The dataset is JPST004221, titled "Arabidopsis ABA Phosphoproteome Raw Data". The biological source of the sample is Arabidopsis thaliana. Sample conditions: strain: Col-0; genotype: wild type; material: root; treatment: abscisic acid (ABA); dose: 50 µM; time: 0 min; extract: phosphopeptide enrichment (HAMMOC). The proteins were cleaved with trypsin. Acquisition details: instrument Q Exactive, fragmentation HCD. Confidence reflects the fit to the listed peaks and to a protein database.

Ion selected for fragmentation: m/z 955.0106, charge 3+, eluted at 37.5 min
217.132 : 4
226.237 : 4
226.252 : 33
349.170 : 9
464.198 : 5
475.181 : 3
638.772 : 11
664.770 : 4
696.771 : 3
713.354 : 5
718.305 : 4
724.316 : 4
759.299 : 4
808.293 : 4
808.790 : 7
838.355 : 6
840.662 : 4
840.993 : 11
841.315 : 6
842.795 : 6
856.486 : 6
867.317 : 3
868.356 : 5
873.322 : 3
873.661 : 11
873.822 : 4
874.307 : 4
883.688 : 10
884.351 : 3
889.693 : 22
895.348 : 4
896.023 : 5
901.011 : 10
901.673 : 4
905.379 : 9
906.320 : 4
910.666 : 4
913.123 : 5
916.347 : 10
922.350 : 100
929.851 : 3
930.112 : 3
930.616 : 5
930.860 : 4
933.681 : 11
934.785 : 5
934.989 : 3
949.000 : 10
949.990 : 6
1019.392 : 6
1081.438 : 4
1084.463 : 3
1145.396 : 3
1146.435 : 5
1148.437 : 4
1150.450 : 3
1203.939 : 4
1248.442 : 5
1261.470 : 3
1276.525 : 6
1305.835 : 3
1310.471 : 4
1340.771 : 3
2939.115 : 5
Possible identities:
1. FPDDKDGEDEKS(+79.97)GDS(+79.97)GGENLM(+15.99)DSDK (90%)
Elemental formula: C107H165N29O57P2S | Calculated mass: 2862.0100 Da | Error: -0.0 ppm | Matched intensity: 46% | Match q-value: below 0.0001 | Measured neutral mass: 2862.010 Da | Order not fixed by the main ion series: F1-D4, K5-D6, G7-D9, S12-D14, G16-E18, L20-M21, S23-K25
Labelled peaks: 217.132 = a2, 349.170 = y3, 464.198 = y4, 475.181 = b4, 638.772 = b11^2+, 718.305 = b6, 724.316 = y6, 759.299 = b14-98^2+, 808.293 = b14^2+, 808.790 = b14^2+ isotope, 838.355 = y7, 842.795 = b15-98^2+, 873.822 = y16-98^2+, 922.350 = precursor-98^3+, 933.681 = precursor-64^3+, 949.000 = precursor-18^3+, 1019.392 = b9, 1081.438 = y10, 1148.437 = b10, 1248.442 = y11, 1276.525 = b11